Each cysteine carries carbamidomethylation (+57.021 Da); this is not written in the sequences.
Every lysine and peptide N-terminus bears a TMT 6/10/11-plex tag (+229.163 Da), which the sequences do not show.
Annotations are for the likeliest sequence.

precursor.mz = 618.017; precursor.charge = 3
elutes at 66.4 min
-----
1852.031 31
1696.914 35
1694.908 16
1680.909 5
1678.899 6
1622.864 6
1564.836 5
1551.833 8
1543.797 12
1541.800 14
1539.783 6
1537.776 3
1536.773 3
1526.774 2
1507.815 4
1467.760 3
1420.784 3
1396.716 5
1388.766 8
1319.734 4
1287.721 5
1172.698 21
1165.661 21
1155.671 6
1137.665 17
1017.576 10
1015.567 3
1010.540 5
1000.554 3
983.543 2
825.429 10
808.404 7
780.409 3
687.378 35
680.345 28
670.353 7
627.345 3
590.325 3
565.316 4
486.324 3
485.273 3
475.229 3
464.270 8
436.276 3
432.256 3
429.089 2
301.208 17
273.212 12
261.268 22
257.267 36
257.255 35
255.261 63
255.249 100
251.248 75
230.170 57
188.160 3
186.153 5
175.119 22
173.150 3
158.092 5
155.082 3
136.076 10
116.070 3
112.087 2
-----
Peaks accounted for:
175.119,y1+
432.256,y4+
590.325,y6+
687.378,y7+
1172.698,y9+
1287.721,y10+
1388.766,y11+
1551.833,y12+
301.208,b1+
464.270,b2+
565.316,b3+
680.345,b4+
808.404,b5+
1165.661,b6+
1319.734,b8+
1420.784,b9+
1507.815,b10+
1564.836,b11+
158.092,y1-NH3+
670.353,y7-NH3+
1155.671,y9-NH3+
273.212,a1+
436.276,a2+
780.409,a5+
1137.665,a6+
1852.031,prec+
112.087,imm R-NH3
136.076,imm Y
230.170,cleaved tag
Assignment: AYTDQKPGTSGLR
Match confidence: high, 99%
Next best: n/a
PTMs: only the fixed ones; Elemental formula: C75[13C]8H136N20[15N]2O25; Theoretical neutral mass: 1851.0256 Da; Explained intensity: 41%; Source protein: Phosphoglucomutase 1 (A0A3Q2CA10); Species: Cyprinodon variegatus; Order not fixed by the main ion series: none

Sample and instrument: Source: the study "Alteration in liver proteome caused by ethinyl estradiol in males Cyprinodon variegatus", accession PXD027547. The sample comes from Cyprinodon variegatus. Conditions of this sample: run type: fraction series; material: liver; sex: male; TMT mix: 5 ethinyl estradiol 100 ng/L pools and 5 solvent control (DMSO) pools; time: 7 days exposure. The proteins had been digested by trypsin. Acquisition instrument: LTQ Orbitrap Elite.